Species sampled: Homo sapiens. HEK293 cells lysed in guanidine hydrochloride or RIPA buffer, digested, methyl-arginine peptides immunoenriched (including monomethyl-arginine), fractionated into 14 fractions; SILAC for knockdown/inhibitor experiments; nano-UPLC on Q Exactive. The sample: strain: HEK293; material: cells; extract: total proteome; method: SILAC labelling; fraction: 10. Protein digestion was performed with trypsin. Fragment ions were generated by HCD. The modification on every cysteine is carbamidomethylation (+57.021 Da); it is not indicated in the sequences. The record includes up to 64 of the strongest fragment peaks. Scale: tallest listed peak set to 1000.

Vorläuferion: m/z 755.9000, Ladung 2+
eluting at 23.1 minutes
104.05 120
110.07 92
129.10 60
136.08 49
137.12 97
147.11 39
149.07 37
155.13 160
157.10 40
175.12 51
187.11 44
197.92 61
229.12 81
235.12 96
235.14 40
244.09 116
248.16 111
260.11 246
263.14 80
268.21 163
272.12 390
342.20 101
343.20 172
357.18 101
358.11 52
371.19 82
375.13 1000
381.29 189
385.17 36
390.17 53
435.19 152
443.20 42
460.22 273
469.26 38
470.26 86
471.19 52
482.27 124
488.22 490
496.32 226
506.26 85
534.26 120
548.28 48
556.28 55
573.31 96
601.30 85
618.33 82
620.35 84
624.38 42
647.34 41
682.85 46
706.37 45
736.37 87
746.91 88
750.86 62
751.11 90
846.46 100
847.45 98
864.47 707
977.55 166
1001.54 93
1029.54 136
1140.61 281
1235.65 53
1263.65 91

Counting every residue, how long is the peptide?
Residue count: 13.

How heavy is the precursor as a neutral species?
1509.785 Da = 2 × (m/z − 1.00728).

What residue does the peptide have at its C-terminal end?
Lysine, K.

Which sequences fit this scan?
{"VGDVYIPREPHTK": "good, 90%"}

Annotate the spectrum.
y7 864.47, b3 272.12, y9 1140.61, a4 343.20, y8 977.55, int GDVY 435.19, b9 1029.54, y4 482.27, b5 534.26, y2 248.16, y7-H2O 846.46, y7-NH3 847.45, a9 1001.54, H immonium 110.07, b11 1263.65, b9-H2O++ 506.26, y10++ 620.35, b4 371.19, a2 129.10, a11 1235.65, Y immonium 136.08, b12++ 682.85, y12++ 706.37, b6 647.34, b2 157.10, y1 147.11

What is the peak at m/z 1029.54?
It is b9 at m/z 1029.54: the first 9 residues (VGDVYIPRE), charge 1+.

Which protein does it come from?
Serine/arginine-rich splicing factor 8 (SRSF8, Q9BRL6), residues 40 to 52.